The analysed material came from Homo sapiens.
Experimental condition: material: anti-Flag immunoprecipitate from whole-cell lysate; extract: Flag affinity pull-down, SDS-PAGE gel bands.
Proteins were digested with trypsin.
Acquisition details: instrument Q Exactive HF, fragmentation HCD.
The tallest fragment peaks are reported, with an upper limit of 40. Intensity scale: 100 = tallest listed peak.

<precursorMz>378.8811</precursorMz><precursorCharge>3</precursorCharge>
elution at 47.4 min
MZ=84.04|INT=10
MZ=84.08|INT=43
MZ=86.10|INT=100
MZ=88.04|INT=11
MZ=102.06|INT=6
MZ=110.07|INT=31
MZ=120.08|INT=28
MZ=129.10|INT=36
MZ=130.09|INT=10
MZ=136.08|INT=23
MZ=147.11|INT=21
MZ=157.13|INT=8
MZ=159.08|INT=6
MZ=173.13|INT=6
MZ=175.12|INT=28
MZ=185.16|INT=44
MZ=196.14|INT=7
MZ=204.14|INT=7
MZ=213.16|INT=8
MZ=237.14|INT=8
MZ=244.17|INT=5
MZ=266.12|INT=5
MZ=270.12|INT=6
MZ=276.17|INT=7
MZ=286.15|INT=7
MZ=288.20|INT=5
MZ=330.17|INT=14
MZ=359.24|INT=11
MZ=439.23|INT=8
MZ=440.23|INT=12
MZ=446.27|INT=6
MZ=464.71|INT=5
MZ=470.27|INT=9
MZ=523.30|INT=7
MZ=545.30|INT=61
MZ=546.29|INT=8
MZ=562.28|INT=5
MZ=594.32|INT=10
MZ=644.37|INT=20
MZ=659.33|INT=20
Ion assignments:
- 147.11: y1 +K
- 204.14: y2 +G
- 523.30: y5 +IHS[Dehydrated]
- 129.10: y1-H2O
- 130.09: y1-NH3
- 594.32: b6-H2O
- 84.04: immonium E-H2O
- 84.08: immonium K-NH3
- 86.10: immonium L/I
- 102.06: immonium E
- 110.07: immonium H
Rank 1: QLVAEAIHS[Dehydrated]GK 30%
Neutral mass: 1133.621 Da